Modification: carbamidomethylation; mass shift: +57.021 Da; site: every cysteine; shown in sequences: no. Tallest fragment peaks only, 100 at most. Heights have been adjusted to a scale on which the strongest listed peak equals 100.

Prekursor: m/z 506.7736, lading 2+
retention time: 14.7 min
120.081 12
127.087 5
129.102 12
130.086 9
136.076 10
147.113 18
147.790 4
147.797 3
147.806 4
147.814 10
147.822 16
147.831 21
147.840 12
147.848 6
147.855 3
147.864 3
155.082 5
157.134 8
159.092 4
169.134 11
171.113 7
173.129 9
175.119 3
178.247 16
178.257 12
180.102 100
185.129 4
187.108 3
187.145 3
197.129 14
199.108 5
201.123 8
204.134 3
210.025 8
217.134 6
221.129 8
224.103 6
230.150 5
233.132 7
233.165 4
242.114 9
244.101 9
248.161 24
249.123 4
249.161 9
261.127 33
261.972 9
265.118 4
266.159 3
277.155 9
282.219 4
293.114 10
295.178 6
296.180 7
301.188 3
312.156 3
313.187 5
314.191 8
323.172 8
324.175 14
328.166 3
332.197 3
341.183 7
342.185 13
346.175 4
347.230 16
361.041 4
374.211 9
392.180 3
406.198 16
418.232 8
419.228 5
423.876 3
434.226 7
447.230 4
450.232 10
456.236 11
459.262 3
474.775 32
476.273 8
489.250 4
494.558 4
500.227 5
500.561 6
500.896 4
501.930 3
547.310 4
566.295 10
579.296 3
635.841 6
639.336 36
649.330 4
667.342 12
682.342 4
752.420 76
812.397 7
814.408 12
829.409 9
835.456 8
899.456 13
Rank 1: no reliable match

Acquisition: The sample derives from Homo sapiens. The sample: material: blood plasma IgG; clinical group: healthy control. Proteolysis: trypsin. Spectra were recorded on Orbitrap Fusion Lumos using HCD fragmentation.